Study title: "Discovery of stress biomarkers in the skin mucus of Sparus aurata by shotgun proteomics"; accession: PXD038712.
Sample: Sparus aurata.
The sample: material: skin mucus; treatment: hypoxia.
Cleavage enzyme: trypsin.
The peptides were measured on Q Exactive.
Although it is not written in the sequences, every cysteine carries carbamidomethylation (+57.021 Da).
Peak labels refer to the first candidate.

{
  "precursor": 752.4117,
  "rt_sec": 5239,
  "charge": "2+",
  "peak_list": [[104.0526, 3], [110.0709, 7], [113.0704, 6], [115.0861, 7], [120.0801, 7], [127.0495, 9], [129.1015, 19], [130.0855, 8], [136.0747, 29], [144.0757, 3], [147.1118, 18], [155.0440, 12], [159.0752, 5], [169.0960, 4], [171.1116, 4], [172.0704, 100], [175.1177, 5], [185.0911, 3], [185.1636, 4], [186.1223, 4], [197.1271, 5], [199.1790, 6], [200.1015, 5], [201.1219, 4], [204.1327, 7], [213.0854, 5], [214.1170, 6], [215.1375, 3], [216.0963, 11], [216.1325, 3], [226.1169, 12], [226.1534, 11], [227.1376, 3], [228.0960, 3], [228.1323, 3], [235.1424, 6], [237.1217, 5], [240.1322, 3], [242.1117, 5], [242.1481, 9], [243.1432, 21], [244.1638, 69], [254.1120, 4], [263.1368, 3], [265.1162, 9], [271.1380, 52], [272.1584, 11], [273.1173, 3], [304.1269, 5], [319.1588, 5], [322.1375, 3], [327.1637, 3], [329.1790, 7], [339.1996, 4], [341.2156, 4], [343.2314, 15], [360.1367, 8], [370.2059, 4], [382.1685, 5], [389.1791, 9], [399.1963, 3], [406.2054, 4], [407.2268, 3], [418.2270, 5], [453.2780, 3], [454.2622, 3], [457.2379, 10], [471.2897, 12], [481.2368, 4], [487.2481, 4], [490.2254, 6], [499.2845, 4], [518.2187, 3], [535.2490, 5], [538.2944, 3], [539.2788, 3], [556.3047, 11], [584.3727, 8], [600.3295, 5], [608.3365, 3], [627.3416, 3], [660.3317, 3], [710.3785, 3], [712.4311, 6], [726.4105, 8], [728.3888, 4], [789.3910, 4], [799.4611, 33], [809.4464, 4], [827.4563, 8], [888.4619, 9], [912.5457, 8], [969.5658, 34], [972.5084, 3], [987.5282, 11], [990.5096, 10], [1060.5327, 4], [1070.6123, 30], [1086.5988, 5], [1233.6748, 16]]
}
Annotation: y1 = 147.11 | y2 = 244.16 | y3 = 343.23 | y4 = 471.29 | y5 = 584.37 | y6 = 712.43 | y7 = 799.46 | y8 = 912.55 | y9 = 969.57 | y10 = 1070.61 | y11 = 1233.67 | b2 = 172.07 | b3 = 271.14 | b5 = 535.25 | y1-H2O = 129.10 | y1-NH3 = 130.09 | y2-H2O = 226.15 | y2-NH3 = 227.14 | y4-H2O = 453.28 | y4-NH3 = 454.26 | y11-H2O 2+ = 608.34 | b2-NH3 = 155.04 | b3-NH3 = 254.11 | b5-NH3 = 518.22 | a2 = 144.08 | a3 = 243.14 | TG internal = 159.08 | GI internal = 171.11 | NV-CO internal = 186.12 | VP internal = 197.13 | IS internal = 201.12 | NV internal = 214.12 | SQ internal = 216.10 | QV internal = 228.13 | VY-CO internal = 235.14 | YT-CO internal = 237.12 | QI internal = 242.15 | VY internal = 263.14 | YT internal = 265.12 | TGI internal = 272.16 | YTG-H2O internal = 304.13 | YTG internal = 322.14 | ISQ internal = 329.18 | IQV internal = 341.22 | QIQ internal = 370.21 | SQIQ internal = 457.24 | Y immonium = 136.07
Possible peptides:
1) GNVYTGISQIQVPK (99%)
Molecular formula: C67H110N18O21
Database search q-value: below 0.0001
Measured neutral mass: 1502.809 Da
Order taken from the database: G1-N2